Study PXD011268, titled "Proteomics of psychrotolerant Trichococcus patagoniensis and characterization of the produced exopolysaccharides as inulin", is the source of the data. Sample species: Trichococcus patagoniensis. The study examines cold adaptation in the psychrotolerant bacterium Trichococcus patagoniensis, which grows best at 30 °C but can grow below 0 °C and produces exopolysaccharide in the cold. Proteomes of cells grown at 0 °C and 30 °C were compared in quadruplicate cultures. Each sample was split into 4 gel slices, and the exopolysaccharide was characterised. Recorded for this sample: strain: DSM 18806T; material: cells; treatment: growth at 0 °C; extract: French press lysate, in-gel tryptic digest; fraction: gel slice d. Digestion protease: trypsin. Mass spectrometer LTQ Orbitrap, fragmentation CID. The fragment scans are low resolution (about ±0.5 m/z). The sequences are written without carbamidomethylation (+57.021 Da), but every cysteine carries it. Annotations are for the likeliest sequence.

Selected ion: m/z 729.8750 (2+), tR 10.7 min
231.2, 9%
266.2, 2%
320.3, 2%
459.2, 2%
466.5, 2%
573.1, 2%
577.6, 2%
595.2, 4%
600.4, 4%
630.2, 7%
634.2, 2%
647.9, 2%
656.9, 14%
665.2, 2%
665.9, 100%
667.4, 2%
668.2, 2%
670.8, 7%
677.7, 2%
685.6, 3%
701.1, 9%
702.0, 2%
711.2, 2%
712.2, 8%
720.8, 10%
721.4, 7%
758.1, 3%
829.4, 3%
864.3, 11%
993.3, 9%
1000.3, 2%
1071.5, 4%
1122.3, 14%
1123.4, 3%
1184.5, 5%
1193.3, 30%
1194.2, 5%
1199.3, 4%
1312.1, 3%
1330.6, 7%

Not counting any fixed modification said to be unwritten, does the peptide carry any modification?
None to report.

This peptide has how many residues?
Length: 13 residues.

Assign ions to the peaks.
mz,ion
665.9,y12++
1193.3,y11+
1122.3,y10+
656.9,b12++ or y12-H2O++
864.3,y8+
720.8,p-H2O++
993.3,y9+
701.1,y7+
1330.6,y12+
630.2,y6+
1194.2,y11+ 13C
1199.3,b11+
1071.5,b10+
595.2,b5+
829.4,b7+
758.1,b6+
1123.4,y10+ 13C
1000.3,b9+
459.2,y4+
702.0,y7+ 13C
573.1,y5+

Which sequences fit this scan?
{"KHAEEYAGNAQLK": 0.99}